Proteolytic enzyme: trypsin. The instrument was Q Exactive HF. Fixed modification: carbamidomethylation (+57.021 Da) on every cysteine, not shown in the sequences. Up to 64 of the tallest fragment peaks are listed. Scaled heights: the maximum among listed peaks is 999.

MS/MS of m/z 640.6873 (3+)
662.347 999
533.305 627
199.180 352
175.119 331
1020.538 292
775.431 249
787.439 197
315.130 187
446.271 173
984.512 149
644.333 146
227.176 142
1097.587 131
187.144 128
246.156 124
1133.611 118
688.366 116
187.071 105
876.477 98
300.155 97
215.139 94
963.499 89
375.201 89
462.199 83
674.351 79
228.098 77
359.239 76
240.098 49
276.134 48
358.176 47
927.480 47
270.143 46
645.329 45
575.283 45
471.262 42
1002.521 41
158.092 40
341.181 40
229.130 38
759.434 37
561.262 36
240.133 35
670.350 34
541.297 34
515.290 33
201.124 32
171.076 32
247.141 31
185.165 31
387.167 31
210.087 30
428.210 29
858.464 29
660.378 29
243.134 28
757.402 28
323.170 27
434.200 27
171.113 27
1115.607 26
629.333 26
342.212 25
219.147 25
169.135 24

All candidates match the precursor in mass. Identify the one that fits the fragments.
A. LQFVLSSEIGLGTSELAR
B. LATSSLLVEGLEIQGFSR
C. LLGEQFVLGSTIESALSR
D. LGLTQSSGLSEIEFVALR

C.

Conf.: almost certain
Fragment ions: 662.35 y6, 533.31 y5, 199.18 a2, 175.12 y1, 1020.54 y10, 775.43 y7, 787.44 b7, 315.13 internal-GEQ, 446.27 y4, 644.33 y6-H2O, 227.18 b2, 187.14 internal-TI-CO, 1133.61 y11, 688.37 b6, 187.07 internal-GE, 876.48 y8, 300.16 internal-LGE, 215.14 internal-TI, 963.50 y9, 375.20 internal-QFV, 462.20 internal-GEQF, 276.13 internal-QF, 1002.52 y10-H2O, 158.09 y1-NH3, 670.35 b6-H2O, 541.30 b5, 515.29 y5-H2O, 201.12 internal-LS, 858.46 y8-H2O, 243.13 internal-IE, 171.11 internal-LG, 1115.61 y11-H2O